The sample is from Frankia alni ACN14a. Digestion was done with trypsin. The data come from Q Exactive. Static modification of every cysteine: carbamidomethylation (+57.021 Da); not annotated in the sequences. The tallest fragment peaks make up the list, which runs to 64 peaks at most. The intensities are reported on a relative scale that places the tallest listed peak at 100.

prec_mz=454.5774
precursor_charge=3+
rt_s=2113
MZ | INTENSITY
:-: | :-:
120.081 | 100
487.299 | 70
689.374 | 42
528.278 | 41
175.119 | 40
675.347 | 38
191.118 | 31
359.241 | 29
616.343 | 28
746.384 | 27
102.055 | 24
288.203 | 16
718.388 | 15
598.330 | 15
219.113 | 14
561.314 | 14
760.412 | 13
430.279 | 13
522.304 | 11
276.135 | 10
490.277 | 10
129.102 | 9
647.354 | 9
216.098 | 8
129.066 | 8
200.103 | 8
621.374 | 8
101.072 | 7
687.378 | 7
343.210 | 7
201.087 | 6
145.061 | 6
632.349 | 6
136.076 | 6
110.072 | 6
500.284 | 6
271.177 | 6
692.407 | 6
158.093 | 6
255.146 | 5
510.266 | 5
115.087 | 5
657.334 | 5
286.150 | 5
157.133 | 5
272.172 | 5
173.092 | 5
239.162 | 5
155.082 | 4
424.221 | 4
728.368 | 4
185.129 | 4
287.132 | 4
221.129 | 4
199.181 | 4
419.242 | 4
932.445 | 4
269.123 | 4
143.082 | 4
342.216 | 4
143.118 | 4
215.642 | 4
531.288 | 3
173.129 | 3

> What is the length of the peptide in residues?
It has 12 residues.

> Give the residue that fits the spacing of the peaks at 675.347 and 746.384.
It works out to 71.037, which fits alanine (A) (residue mass 71.037).

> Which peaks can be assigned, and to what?
175.119 y1, 288.203 y2, 359.241 y3, 430.279 y4, 215.642 y4²⁺, 487.299 y5, 616.343 y6, 687.378 y7, 286.150 b2, 528.278 b4, 675.347 b5, 746.384 b6, 932.445 b8, 158.093 y1-NH3, 271.177 y2-NH3, 342.216 y3-NH3, 598.330 y6-H2O, 269.123 b2-NH3, 191.118 b3-H2O²⁺, 510.266 b4-H2O, 657.334 b5-H2O, 728.368 b6-H2O, 102.055 a1, 500.284 a4, 647.354 a5, 718.388 a6, 101.072 int. GA-CO, 115.087 int. AA-CO, 129.066 int. GA, 143.082 int. AA, 157.133 int. AL-CO, 173.092 int. AE-CO, 185.129 int. AL, 200.103 int. GAA, 201.087 int. AE, 120.081 imm. F

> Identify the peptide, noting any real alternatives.
ERIEFAEGAALR
ID confidence: almost certain, 99%
Looks chimeric with: FAGAAAFPR/2 at m/z 454.24, with 219.113 b2, 272.172 y2, 276.135 b3, 419.242 y3, 490.277 y4, 561.314 y5, 632.349 y6, 689.374 y7, 760.412 y8